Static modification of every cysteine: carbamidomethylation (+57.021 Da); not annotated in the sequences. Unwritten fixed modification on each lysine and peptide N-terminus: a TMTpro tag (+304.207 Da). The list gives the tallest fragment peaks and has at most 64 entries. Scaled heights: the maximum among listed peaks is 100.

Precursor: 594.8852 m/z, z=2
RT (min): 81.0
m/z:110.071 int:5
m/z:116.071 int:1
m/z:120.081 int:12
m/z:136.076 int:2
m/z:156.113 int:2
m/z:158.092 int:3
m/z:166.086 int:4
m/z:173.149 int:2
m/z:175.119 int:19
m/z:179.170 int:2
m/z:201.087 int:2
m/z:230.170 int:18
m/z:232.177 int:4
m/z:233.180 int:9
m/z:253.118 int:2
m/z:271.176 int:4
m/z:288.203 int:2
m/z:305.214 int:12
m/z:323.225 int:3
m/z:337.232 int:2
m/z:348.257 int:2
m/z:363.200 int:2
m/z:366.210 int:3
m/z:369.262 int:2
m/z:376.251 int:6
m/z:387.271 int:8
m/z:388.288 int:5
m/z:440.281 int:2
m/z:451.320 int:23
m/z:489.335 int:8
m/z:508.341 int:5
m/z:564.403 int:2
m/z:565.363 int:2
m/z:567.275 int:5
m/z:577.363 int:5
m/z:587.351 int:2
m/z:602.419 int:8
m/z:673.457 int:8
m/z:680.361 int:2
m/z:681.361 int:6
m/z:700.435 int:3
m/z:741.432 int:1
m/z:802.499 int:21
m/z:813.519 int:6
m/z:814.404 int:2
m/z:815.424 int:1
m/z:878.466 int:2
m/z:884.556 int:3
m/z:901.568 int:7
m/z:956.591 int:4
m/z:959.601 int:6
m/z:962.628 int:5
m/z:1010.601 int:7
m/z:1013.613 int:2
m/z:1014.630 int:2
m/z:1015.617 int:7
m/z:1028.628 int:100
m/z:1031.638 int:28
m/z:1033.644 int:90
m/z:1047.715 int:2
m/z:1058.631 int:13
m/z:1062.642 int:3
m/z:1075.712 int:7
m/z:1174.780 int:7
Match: LAIAEVLR (more likely than not); alternatively ALIAEVLR (less likely)
The peaks leave doubt about the order of one residue pair.
Assignments, taking the likeliest candidate: 158.092 y1-NH3; 175.119 y1; 271.176 y2-NH3; 288.203 y2; 305.214 intact tag; 369.262 y3-H2O; 387.271 y3; 489.335 b2; 587.351 y5; 602.419 b3; 673.457 b4; 700.435 y6; 802.499 b5; 901.568 b6

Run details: The sample was obtained from Rattus norvegicus. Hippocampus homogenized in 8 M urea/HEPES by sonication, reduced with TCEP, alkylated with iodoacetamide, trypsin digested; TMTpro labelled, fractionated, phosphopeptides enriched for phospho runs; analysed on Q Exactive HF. Sample conditions: material: hippocampus; time: young adult (8 weeks old at start); tmt mix: ethanol gavage and water gavage rats; fraction: 12. The digestion used trypsin. Acquisition was done on Q Exactive HF.